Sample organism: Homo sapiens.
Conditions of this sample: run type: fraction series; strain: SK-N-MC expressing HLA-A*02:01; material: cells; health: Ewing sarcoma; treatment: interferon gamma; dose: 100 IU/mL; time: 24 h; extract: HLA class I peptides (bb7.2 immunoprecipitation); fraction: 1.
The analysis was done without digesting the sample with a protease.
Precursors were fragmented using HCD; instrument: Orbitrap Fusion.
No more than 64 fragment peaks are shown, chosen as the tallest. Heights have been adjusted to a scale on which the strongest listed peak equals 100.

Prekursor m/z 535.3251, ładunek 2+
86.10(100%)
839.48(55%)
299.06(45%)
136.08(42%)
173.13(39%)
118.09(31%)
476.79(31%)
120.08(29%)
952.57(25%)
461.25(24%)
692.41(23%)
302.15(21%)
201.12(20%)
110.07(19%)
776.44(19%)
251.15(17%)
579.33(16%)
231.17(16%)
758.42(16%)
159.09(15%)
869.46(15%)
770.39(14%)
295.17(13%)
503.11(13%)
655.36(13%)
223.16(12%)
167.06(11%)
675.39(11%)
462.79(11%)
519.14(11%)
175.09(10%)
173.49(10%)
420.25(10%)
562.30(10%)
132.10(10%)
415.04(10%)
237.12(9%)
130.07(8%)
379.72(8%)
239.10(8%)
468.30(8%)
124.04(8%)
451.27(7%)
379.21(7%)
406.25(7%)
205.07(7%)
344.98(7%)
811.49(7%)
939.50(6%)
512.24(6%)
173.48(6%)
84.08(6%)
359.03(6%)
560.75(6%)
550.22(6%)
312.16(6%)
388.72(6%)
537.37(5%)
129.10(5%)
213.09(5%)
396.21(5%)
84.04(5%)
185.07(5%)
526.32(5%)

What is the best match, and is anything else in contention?
SILHQLFIV
Match confidence: 0.99

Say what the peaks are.
84.04: immonium Q-NH3
86.10: immonium L/I
110.07: immonium H
118.09: y1
120.08: immonium F
173.13: a2
201.12: b2
223.16: internal LH-CO
231.17: y2
251.15: internal LH
379.21: internal LHQ
420.25: b7++
451.27: b4
476.79: b8++
526.32: prec-H2O++
562.30: b5-NH3
579.33: b5
675.39: b6-NH3
692.41: b6
811.49: a7
839.48: b7
952.57: b8